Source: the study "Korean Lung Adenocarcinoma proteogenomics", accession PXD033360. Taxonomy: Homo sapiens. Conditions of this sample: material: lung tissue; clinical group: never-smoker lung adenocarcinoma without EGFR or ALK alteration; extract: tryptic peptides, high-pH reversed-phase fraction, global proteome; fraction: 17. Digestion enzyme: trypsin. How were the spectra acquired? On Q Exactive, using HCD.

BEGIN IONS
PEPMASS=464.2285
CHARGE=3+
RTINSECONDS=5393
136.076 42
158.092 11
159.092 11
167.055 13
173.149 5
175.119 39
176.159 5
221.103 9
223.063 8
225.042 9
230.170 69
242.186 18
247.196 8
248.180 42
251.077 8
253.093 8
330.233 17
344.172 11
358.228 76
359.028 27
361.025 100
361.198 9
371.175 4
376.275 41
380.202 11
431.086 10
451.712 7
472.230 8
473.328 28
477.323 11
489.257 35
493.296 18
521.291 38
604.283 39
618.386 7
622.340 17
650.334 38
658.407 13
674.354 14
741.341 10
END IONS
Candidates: {"(tmt)-QYEHDQWR": "very strong"}
Modifications: a TMT 6/10/11-plex tag on the N-terminus | Elemental formula: C59[13C]4H88N17[15N]O18 | Calculated mass: 1389.6629 Da | Intensity explained: 57% | Bond coverage: 7 of 7 | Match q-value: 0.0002 | Taxon: Homo sapiens | Precursor neutral mass: 1389.664 Da
Ion assignments:
136.08	imm(Y)
158.09	y1-NH3
159.09	imm(W)
175.12	y1
230.17	whole tag
253.09	HD internal
330.23	a1
344.17	y2-NH3
358.23	b1
361.20	y2
371.18	y5++
451.71	b5++
472.23	y3-NH3
489.26	y3
493.30	a2
521.29	b2
604.28	y4
622.34	a3
650.33	b3
741.34	y5